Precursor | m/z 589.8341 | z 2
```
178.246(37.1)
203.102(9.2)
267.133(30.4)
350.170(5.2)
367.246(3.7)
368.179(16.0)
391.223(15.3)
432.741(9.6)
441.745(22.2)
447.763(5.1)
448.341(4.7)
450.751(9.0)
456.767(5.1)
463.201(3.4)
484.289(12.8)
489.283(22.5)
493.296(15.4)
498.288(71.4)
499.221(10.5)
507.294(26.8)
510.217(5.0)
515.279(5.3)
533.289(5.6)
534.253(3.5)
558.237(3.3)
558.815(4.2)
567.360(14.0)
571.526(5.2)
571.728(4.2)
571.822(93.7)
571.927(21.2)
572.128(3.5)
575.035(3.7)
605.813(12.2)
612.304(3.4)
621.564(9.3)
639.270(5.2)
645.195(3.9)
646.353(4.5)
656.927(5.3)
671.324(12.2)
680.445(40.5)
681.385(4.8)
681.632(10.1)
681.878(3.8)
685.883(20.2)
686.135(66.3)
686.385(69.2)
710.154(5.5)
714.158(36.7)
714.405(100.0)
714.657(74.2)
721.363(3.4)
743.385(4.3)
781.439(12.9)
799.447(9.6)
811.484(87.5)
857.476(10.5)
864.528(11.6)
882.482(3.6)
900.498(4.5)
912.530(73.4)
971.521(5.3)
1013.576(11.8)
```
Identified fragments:
811.484: b7
912.530: b8
498.288: b9-18^2+
680.445: b6
267.133: y2
507.294: b9^2+
368.179: y3
567.360: b5
1013.576: b9
499.221: y4
533.289: y9^2+
350.170: y3-18
447.763: b8-18^2+
456.767: b8^2+
367.246: b3
612.304: y5
Top candidate: IPRSILMTTF
Conf.: 0.99
Not ruled out: n/a
Explained intensity: 33% | Bond coverage: 7 of 9 | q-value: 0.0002 | Protein: DNA damage-binding protein 1 (DDB1, Q16531) | Precursor neutral mass: 1177.654 Da

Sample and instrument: organism=Homo sapiens. Immunopeptidome study searching for HLA class I ligands derived from upstream open reading frames (uORFs) in malignant and benign tissues to find tumor-associated antigens. This deposit holds only benign CD34-enriched hematopoietic progenitor cells from five donors, each measured in 3 to 5 technical replicate injections. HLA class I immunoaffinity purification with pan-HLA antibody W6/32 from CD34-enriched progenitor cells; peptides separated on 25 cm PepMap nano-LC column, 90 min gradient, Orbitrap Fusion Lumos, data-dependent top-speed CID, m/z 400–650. Conditions of this sample: material: CD34-enriched hematopoietic progenitor cells from mobilized blood; clinical group: benign (no hematological malignancy); extract: HLA class I peptides (W6/32 immunoaffinity); method: nano-LC-MS/MS, Orbitrap Fusion Lumos, CID, positive. Prep note: protease digestion skipped. The data were collected using CID fragmentation.